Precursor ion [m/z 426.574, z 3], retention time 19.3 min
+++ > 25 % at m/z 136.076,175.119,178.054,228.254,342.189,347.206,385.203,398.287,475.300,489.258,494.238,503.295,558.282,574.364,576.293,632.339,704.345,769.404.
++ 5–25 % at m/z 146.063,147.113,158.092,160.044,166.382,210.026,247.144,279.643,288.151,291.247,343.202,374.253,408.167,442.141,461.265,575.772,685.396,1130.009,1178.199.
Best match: [Carbamidomethyl]-RQFSQVTARK (prob. 0.70); else something unlisted (prob. 0.30)
Identified fragments: [(147.113, "y1"), (279.643, "b4-H2O^2+"), (342.189, "b2"), (343.202, "y6-NH3^2+"), (374.253, "y3"), (461.265, "a3"), (475.300, "y4"), (489.258, "b3"), (558.282, "b4-H2O"), (574.364, "y5"), (576.293, "b4"), (685.396, "y6-NH3"), (704.345, "b5")]

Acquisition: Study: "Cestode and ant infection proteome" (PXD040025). Species of origin: Temnothorax nylanderi. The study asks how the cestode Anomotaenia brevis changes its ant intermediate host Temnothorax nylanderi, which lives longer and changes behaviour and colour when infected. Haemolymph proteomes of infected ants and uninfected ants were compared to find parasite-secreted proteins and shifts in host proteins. Peptides were produced with trypsin as the protease. Recorded with HCD fragmentation (instrument: Q Exactive HF).